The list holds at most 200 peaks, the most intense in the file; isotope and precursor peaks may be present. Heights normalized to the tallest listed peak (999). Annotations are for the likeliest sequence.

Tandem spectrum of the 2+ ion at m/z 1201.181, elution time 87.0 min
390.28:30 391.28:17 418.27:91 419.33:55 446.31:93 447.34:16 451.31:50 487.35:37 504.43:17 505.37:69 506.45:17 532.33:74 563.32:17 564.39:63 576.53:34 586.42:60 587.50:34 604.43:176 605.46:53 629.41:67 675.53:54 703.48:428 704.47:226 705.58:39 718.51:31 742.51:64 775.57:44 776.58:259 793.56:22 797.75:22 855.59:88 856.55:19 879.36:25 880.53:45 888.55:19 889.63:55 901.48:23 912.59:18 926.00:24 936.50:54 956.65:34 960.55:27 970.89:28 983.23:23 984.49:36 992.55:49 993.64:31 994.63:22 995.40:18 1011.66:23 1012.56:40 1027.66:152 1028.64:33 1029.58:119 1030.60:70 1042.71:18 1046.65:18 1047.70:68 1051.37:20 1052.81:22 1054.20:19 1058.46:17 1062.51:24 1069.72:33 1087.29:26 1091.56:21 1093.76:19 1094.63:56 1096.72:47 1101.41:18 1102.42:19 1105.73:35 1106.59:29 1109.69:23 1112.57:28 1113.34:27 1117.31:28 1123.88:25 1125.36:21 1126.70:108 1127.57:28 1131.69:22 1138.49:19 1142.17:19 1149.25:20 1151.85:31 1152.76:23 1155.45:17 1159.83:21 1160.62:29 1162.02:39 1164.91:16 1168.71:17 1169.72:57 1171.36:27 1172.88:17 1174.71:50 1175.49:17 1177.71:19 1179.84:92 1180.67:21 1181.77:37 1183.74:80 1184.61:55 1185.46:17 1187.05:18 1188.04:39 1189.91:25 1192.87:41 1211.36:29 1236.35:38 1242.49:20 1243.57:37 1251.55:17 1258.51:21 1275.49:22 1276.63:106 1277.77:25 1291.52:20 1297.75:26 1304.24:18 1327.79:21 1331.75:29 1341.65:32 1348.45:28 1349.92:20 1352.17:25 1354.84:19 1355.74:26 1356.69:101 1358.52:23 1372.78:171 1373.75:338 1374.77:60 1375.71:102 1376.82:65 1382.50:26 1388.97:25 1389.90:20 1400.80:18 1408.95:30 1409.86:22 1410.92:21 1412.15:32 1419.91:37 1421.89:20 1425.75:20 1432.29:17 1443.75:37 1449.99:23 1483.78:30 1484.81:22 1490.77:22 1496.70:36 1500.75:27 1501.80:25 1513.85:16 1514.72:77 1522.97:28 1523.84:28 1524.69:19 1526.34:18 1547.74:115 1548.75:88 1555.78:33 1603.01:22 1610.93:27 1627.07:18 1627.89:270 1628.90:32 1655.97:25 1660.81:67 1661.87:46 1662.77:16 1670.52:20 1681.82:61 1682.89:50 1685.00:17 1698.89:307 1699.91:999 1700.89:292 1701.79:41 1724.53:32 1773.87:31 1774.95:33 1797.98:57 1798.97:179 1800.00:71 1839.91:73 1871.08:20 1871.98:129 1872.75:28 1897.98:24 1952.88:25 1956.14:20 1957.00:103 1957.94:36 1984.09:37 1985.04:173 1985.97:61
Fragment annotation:
446.31	y4
879.36	y9
1372.78	y14
1500.75	y15 +Q
1698.89	y17 +PT
1797.98	y18 +V
1984.09	y20 +SV
418.27	b1 +(+304.21)-I
505.37	b2 +S
604.43	b3 +V
703.48	b4 +V
1029.58	b7 +PTQ
1126.70	b8 +P
1183.74	b9 +G
1522.97	b12 +LLL
1956.14	b17
1355.74	y14-17
1483.78	y15-17
487.35	b2-18
586.42	b3-18
1011.66	b7-18
1012.56	b7-17
1109.69	b8-17
390.28	a1
675.53	a4
1985.04	a18
447.34	y4 13C
506.45	b2 13C
605.46	b3 13C
704.47	b4 13C
1030.60	b7 13C
1127.57	b8 13C
1184.61	b9 13C
1484.81	y15-17 13C
1501.80	y15 13C
1523.84	b12 13C
Leading candidate: (+304.21)-ISVVPTQPGLLLSSSGDGTLR
P(correct): 0.99
Molecular formula: C99[13C]7H182N26[15N]2O34
Monoisotopic mass: 2400.3549 Da
Matched intensity: 27%
Bond coverage: 10 of 20
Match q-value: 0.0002
Source protein: tRNA (guanine-N(7)-)-methyltransferase non-catalytic subunit WDR4 (WDR4, P57081)
Order not shown by the fragments: P5-T6, S13-D17, G18-R21

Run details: Sample: Homo sapiens. Conditions of this sample: strain: HEK293T; material: cultured cells; extract: AHA-labelled newly synthesized proteins, streptavidin enrichment. Cleaved with trypsin. Spectra from Orbitrap Fusion Lumos, fragmentation method CID. Fragment m/z values are accurate only to about 0.5.